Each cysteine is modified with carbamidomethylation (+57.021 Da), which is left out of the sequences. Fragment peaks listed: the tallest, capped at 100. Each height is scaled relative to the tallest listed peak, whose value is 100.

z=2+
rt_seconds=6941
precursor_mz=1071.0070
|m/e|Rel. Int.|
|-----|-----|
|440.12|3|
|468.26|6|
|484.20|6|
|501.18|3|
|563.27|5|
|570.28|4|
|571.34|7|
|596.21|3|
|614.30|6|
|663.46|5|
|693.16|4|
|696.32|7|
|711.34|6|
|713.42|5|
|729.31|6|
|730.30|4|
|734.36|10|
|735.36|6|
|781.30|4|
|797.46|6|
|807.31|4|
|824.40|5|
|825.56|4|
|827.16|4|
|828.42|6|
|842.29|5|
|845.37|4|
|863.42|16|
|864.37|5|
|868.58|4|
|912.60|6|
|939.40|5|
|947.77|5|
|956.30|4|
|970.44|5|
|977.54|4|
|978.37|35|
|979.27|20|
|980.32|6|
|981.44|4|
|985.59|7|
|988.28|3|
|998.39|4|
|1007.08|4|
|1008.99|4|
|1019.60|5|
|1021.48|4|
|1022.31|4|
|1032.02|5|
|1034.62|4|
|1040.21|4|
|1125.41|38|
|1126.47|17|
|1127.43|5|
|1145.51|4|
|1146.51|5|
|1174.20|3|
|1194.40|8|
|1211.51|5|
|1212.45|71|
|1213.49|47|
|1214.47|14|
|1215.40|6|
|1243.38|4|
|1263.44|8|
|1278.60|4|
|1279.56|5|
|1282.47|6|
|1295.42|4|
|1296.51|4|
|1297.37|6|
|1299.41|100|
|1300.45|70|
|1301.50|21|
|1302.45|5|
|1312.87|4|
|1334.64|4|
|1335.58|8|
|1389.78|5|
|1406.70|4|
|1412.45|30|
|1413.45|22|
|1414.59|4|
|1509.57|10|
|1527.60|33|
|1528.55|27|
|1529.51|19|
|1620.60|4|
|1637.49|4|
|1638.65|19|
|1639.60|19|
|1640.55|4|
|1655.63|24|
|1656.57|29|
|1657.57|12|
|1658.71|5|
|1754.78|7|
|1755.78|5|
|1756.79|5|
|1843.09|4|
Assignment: LGESVQDLSSFDEYSSELK(+8.01), 0.99
Modifications: a heavy SILAC label on K19
Calculated mass: 2139.9939 Da
Error: +2.6 ppm
Share of listed intensity explained: 68%
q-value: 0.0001
Organism: Homo sapiens
Observed mass: 2139.999 Da
Order not fixed by the main ion series: L1-S4, S16-K19
Assigned peaks:
468.26,b5-H2O
484.20,y4
571.34,y5
596.21,b6-H2O
614.30,b6
711.34,b7-H2O
729.31,b7
734.36,y6
735.36,y6 13C
824.40,b8-H2O
842.29,b8
845.37,y7-H2O
863.42,y7
864.37,y7 13C
978.37,y8
979.27,y8 13C
998.39,b10-H2O
1125.41,y9
1126.47,y9 13C
1145.51,b11-H2O
1146.51,b11-NH3
1194.40,y10-H2O
1212.45,y10
1213.49,y10 13C
1278.60,b12
1282.47,y11-NH3
1299.41,y11
1300.45,y11 13C
1412.45,y12
1413.45,y12 13C
1509.57,y13-H2O
1527.60,y13
1528.55,y13 13C
1638.65,y14-NH3
1655.63,y14
1656.57,y14 13C
1754.78,y15
1755.78,y15 13C

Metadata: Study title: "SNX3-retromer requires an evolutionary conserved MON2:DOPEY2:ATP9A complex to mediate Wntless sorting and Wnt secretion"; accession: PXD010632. Organism(s): Homo sapiens. SILAC-labelled (light/medium/heavy) RPE-1 cells lysed in NP40 buffer; GFP nanotrap immunoisolation; pooled beads eluted in LDS buffer; SDS-PAGE separation; LC-MS/MS on LTQ Orbitrap Velos. Experimental condition: strain: RPE-1; material: cell lysate; extract: GFP nanotrap immunoprecipitation; silac channels: GFP (light), GFP-SNX3 (medium), GFP-SNX12 (heavy). enzyme=trypsin. Instrument: LTQ Orbitrap Velos (fragmentation by CID). Fragment m/z values are accurate only to about 0.5.